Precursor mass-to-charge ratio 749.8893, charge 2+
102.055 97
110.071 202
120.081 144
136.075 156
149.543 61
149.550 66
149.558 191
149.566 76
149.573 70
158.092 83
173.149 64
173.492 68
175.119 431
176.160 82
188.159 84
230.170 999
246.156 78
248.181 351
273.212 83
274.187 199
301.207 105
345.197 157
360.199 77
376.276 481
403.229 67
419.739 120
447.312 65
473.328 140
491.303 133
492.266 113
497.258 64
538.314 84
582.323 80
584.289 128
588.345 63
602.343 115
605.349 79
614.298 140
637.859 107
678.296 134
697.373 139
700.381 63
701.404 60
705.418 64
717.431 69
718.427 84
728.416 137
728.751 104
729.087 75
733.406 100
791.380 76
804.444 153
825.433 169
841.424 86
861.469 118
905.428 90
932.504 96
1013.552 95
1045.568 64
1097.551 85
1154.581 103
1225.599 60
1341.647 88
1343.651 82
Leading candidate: (+229.16)-DFIQAYEEVR
Confidence: 0.99
Competing matches: none
Mods: a TMT 6/10/11-plex tag on the N-terminus
Elemental formula: C65[13C]4H104N15[15N]O21
Calculated monoisotopic mass: 1497.7666 Da
Error: -1.7 ppm
Cleavages seen: 8 of 9
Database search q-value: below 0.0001
Precursor neutral mass: 1497.764 Da
Stretches of unproven order: Y6-E7
Peak annotations:
102.055 97 imm. E
110.071 202 unknown
120.081 144 imm. F
136.075 156 imm. Y
149.543 61 unknown
149.550 66 unknown
149.558 191 unknown
149.566 76 unknown
149.573 70 unknown
158.092 83 y1-NH3
173.149 64 unknown
173.492 68 unknown
175.119 431 y1
176.160 82 unknown
188.159 84 unknown
230.170 999 whole tag
246.156 78 unknown
248.181 351 unknown
273.212 83 unknown
274.187 199 y2
301.207 105 unknown
345.197 157 b1
360.199 77 unknown
376.276 481 unknown
403.229 67 y3
419.739 120 unknown
447.312 65 unknown
473.328 140 unknown
491.303 133 unknown
492.266 113 b2
497.258 64 unknown
538.314 84 unknown
582.323 80 unknown
584.289 128 unknown
588.345 63 unknown
602.343 115 unknown
605.349 79 b3
614.298 140 unknown
637.859 107 unknown
678.296 134 unknown
697.373 139 unknown
700.381 63 unknown
701.404 60 unknown
705.418 64 unknown
717.431 69 unknown
718.427 84 unknown
728.416 137 unknown
728.751 104 unknown
729.087 75 unknown
733.406 100 b4
791.380 76 unknown
804.444 153 b5
825.433 169 unknown
841.424 86 unknown
861.469 118 unknown
905.428 90 unknown
932.504 96 unknown
1013.552 95 unknown
1045.568 64 unknown
1097.551 85 unknown
1154.581 103 y9
1225.599 60 b8
1341.647 88 unknown
1343.651 82 unknown
Probably co-isolated: (+229.16)-M(+15.99)EGDLNEM(+15.99)EIQLSHANR [z=3] - y3 360.199, y4 497.258, y5 584.289, b4 678.296, y6 697.373, b5 791.380, y7 825.433, b6 905.428

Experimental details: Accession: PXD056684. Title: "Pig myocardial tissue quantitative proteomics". Sample source (organism): Sus scrofa domesticus. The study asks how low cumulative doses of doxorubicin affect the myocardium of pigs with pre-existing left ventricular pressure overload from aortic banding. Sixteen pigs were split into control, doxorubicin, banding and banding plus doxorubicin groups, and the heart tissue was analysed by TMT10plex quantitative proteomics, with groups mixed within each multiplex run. Experimental condition: strain: Large White; material: myocardial tissue. The peptides come from proteins digested with trypsin. The peptide ions were fragmented by HCD; the mass spectrometer was Orbitrap Fusion.